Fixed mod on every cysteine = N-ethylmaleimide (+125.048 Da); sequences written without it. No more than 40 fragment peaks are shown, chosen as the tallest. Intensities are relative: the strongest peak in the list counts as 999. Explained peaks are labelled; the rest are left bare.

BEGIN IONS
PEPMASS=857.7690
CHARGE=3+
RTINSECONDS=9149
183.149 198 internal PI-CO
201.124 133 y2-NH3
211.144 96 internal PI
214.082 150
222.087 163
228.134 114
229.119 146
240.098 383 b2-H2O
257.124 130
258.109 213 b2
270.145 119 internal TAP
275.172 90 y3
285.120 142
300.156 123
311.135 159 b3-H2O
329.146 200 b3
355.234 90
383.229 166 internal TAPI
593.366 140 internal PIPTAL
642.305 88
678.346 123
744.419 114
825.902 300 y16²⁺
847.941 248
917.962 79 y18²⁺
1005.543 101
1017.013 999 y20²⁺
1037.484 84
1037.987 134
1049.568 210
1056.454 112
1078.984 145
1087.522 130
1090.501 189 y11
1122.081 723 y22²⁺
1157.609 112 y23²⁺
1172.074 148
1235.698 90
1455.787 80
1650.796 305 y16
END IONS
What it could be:
* (ac)-NTAPIPTALPSTFKPQGTTSEDGAK (prob. 0.40)

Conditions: organism=Drosophila melanogaster. Conditions of this sample: strain: S2R+; material: cells; genotype: control knockdown (lacZ dsRNA). Digestion was done with trypsin. For these measurements the instrument was Q Exactive Plus and fragmentation was done by HCD.